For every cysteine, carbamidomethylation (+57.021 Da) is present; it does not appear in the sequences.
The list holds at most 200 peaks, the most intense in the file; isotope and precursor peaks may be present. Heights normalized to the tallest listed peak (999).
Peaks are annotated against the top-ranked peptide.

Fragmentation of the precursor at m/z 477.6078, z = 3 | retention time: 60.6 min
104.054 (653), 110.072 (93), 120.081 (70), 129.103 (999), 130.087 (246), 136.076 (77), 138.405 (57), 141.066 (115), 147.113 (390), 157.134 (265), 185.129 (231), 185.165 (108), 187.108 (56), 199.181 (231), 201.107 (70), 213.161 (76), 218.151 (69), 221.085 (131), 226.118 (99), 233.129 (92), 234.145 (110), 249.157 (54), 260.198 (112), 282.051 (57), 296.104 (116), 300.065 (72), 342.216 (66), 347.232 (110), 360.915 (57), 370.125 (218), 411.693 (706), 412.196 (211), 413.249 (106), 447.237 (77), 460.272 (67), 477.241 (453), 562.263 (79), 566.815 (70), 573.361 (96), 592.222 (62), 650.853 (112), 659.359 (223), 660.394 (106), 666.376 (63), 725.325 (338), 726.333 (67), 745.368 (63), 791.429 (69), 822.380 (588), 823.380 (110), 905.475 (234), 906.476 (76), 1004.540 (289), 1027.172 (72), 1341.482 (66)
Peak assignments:
129.103 y1-H2O
104.054 imm(M)
147.113 y1
1004.540 y9
157.134 a2
130.087 y1-NH3
905.475 y8
185.129 b2
659.359 y12²⁺
260.198 y2
650.853 y12-NH3²⁺
413.249 internal ANKV
660.394 y6
573.361 y5
906.476 y8 isotope
566.815 y10²⁺
791.429 y7
460.272 y4
342.216 internal NKV
Matches:
1. IANKVNMSIAELK (0.99)
Formula: C62H111N17O19S | Matched intensity: 46% | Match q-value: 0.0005 | Protein: Peptidoglycan endopeptidase LytF (lytF, O07532) | Position in protein: 187-199 | Protein's organism: Bacillus subtilis | Precursor neutral mass: 1429.802 Da

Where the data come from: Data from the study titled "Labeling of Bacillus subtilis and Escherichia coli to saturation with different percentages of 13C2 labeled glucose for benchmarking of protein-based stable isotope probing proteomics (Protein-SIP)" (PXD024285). Organisms in this study: Escherichia coli and Bacillus subtilis subsp. subtilis 6051-HGW. Recorded for this sample: strain: ATCC 6051; material: cells; medium: Bacillus minimal medium with glucose; treatment: glucose-2-13C labeling; dose: 0% 13C2 glucose (natural abundance). enzyme=trypsin. Fragment spectra were generated by HCD and measured on Q Exactive Plus.